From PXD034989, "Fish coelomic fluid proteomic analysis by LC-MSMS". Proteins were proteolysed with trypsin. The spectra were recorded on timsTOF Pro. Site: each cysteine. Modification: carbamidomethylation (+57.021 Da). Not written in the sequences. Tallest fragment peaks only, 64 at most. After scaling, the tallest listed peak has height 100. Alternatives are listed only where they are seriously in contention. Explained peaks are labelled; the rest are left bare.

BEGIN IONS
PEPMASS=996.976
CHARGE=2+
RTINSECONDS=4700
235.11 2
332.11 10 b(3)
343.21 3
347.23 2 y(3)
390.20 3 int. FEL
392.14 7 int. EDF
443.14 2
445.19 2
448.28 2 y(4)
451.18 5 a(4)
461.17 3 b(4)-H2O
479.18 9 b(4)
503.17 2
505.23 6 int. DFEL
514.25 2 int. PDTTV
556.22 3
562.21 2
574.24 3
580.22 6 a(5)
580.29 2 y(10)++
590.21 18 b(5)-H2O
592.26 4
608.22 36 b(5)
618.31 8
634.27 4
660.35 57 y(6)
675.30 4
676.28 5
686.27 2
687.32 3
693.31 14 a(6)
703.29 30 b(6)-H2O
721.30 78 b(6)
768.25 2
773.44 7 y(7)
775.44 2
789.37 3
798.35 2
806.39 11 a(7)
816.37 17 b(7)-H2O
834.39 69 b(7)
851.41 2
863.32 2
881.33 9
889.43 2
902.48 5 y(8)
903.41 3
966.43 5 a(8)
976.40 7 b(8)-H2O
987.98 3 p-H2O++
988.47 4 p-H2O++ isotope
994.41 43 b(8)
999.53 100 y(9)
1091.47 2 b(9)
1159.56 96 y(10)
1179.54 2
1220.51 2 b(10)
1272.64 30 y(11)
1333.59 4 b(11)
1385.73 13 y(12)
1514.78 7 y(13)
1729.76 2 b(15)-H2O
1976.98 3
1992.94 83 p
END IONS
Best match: SEDFELICPELPDTTVK
Confidence: 0.99
Other contenders: none in contention
Modified residues: only the fixed ones; Explained intensity: 91%; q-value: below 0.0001; Observed mass: 1991.937 Da; Order taken from the database: S1-D3, P12-D13, T15-K17